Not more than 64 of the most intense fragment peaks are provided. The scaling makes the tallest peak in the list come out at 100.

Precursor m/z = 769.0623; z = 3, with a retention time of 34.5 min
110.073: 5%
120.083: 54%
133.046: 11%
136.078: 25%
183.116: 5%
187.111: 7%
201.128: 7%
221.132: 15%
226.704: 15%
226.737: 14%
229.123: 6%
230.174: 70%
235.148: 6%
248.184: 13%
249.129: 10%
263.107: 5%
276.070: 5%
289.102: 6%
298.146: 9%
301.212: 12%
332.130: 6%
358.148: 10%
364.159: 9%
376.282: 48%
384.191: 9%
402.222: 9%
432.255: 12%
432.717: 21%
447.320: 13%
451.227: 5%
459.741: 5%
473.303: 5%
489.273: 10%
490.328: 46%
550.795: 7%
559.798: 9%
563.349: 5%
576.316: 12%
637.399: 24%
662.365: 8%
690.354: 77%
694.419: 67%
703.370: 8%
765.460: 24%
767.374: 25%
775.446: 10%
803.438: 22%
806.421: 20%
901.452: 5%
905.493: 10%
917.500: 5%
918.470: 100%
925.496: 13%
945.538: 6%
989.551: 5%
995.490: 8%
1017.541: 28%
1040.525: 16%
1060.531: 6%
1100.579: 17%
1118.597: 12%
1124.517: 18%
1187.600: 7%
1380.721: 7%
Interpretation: (+229.16)-AMGSNIDVTFDC(+57.02)AGFNK(+229.16)
Confidence: very high
PTMs: a TMT 6/10/11-plex tag on the N-terminus, carbamidomethylation on C12 and a TMT 6/10/11-plex tag on K17 | Formula: C94[13C]8H159N23[15N]2O31S2 | Calculated mass: 2304.1284 Da | Precursor error: +15.9 ppm | Explained intensity: 72% | Protein's organism: Arabidopsis thaliana | Order not shown by the fragments: none
Identified fragments:
110.073: 5% none
120.083: 54% imm(F)
133.046: 11% imm(C(cam))
136.078: 25% none
183.116: 5% VT-H2O internal
187.111: 7% none
201.128: 7% VT internal
221.132: 15% TF-CO internal
226.704: 15% none
226.737: 14% none
229.123: 6% ID internal
230.174: 70% intact tag
235.148: 6% none
248.184: 13% none
249.129: 10% TF internal
263.107: 5% FD internal
276.070: 5% DC(+57.02) internal
289.102: 6% C(+57.02)AG internal
298.146: 9% none
301.212: 12% b1
332.130: 6% none
358.148: 10% none
364.159: 9% TFD internal
376.282: 48% y1
384.191: 9% none
402.222: 9% none
432.255: 12% b2
432.717: 21% none
447.320: 13% none
451.227: 5% none
459.741: 5% none
473.303: 5% y2-NH3
489.273: 10% b3
490.328: 46% y2
550.795: 7% none
559.798: 9% none
563.349: 5% none
576.316: 12% b4
637.399: 24% y3
662.365: 8% a5
690.354: 77% b5
694.419: 67% y4
703.370: 8% none
765.460: 24% y5
767.374: 25% none
775.446: 10% a6
803.438: 22% b6
806.421: 20% none
901.452: 5% b7-NH3
905.493: 10% none
917.500: 5% none
918.470: 100% b7
925.496: 13% y6
945.538: 6% none
989.551: 5% a8
995.490: 8% none
1017.541: 28% b8
1040.525: 16% y7
1060.531: 6% none
1100.579: 17% b9-H2O
1118.597: 12% b9
1124.517: 18% none
1187.600: 7% y8
1380.721: 7% none
Probably mixed in: (+229.16)-FM(+15.99)QDPMEIYVDDEAK(+229.16) [z=3] - 447.32 -> y2; 767.37 -> b4; 806.42 -> y5; 905.49 -> y6; 1124.52 -> b7

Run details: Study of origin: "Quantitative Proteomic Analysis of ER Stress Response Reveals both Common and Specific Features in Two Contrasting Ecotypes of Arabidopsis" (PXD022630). Biological source: Arabidopsis thaliana. The sample: material: whole seedlings. Enzyme used for proteolysis: trypsin. The spectra come from Q Exactive, and fragmentation was by HCD.